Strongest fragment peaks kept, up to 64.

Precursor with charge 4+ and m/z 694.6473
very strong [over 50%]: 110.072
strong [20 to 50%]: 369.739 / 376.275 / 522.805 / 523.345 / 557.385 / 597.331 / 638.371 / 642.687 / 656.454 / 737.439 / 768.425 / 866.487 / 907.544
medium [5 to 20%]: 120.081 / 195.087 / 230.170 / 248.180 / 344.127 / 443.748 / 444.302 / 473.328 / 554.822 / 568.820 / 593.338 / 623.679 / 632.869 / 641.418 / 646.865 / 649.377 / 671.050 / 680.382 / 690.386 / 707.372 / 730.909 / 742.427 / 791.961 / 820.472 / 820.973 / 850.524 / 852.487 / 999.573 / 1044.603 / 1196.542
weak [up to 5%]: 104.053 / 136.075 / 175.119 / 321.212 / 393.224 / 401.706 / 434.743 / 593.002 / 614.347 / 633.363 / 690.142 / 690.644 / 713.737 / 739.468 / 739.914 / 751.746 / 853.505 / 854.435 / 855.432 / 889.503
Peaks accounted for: 376.275: y1 | 523.345: y2 | 638.371: y3 | 737.439: y4 | 850.524: y5 | 907.544: y6 | 1044.603: y7 | 522.805: y7^2 | 649.377: y10^2 | 742.427: y12^2 | 791.961: y13^2 | 820.472: y14^2 | 593.002: y15^3 | 707.372: y18^3 | 444.302: b2 | 557.385: b3 | 656.454: b4 | 999.573: b7 | 568.820: b8^2 | 597.331: b9^2 | 646.865: b10^2 | 690.386: b11^2 | 739.914: b12^2 | 768.425: b13^2 | 866.487: b15^2 | 623.679: b16^3 | 642.687: b17^3 | 680.382: b18^3 | 751.746: b20^3 | 730.909: b12-H2O^2 | 690.142: precursor-H2O^4 | 195.087: internal HG | 344.127: internal PMD | 104.053: Imm-M | 110.072: Imm-H | 120.081: Imm-F | 230.170: whole tag | 593.338: y15^3 M+1 | 820.973: y14^2 M+1
Candidate sequences: {"(tmt)-TIIVPMDHGVSVGPVHGLVDFK(tmt)": "99%"}
Molecular formula: C122[13C]8H209N29[15N]2O33S
Theoretical neutral mass: 2774.5559 Da
Precursor error: +1.5 ppm
Share of listed intensity explained: 82%
Bonds covered: 17 of 21
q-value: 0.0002
Protein: 2-amino-3,7-dideoxy-D-threo-hept-6-ulosonate synthase (DQK91_05055, A0A6P1ZNY8)
Position in protein: 20-41
Precursor neutral mass: 2774.560 Da

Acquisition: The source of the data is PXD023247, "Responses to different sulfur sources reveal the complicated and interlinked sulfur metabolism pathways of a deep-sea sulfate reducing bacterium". Organism of origin: Oceanidesulfovibrio marinus. Experimental condition: run type: fraction series; strain: CS1; material: cells. The peptides come from proteins digested with trypsin. Spectra were acquired by HCD fragmentation; the instrument was Q Exactive Plus.